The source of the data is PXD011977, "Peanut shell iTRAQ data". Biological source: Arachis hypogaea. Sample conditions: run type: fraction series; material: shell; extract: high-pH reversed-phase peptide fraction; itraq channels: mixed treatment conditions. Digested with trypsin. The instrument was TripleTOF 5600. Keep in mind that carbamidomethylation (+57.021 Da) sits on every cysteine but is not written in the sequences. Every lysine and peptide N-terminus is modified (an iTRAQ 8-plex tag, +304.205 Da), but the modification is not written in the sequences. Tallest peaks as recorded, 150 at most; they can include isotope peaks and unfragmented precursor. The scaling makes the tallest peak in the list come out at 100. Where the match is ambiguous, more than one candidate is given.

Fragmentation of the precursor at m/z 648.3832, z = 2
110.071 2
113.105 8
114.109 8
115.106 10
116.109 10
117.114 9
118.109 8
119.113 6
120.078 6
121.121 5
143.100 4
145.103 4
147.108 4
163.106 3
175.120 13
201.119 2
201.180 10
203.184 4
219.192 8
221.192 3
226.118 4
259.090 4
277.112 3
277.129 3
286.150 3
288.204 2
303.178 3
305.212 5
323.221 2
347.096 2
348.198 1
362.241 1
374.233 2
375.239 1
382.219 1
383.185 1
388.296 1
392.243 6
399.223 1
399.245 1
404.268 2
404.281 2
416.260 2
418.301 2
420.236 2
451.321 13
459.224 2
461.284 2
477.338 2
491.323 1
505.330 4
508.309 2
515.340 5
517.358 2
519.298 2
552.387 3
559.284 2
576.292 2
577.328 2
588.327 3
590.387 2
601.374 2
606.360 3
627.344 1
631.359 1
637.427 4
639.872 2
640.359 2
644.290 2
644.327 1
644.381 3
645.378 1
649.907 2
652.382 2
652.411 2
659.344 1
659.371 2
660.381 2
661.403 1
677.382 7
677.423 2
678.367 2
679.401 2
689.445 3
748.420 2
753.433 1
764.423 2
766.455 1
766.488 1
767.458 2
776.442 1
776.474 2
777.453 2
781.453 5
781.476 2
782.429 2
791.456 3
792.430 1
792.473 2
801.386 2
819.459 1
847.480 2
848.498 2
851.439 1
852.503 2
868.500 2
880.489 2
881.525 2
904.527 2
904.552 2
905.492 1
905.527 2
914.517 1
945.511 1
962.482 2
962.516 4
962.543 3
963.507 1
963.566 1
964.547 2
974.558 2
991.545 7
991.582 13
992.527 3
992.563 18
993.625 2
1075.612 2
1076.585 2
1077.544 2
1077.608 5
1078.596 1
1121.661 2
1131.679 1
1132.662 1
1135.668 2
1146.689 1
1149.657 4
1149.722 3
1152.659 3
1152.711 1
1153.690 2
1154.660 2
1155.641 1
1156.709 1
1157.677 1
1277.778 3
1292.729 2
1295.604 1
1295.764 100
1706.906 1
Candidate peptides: {"SLFEVLQR": "strong"}
Chemical formula: C52[13C]7H98N15[15N]O16; Calculated mass: 1294.7552 Da; Share of listed intensity explained: 22%; Bond coverage: 7 of 7; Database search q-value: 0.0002; Measured neutral mass: 1294.752 Da; Order not shown by the fragments: none
Annotated peaks: 113.105 tag reporter, 114.109 tag reporter, 115.106 tag reporter, 116.109 tag reporter, 117.114 tag reporter, 118.109 tag reporter, 119.113 tag reporter, 121.121 tag reporter, 175.120 y1, 286.150 y2-NH3, 303.178 y2, 392.243 b1, 399.245 y3-NH3, 416.260 y3, 477.338 a2, 505.330 b2, 515.340 y4, 627.344 y5-NH3, 639.872 prec-NH3++, 644.381 y5, 652.411 b3, 781.453 b4, 791.456 y6, 904.527 y7, 1121.661 b7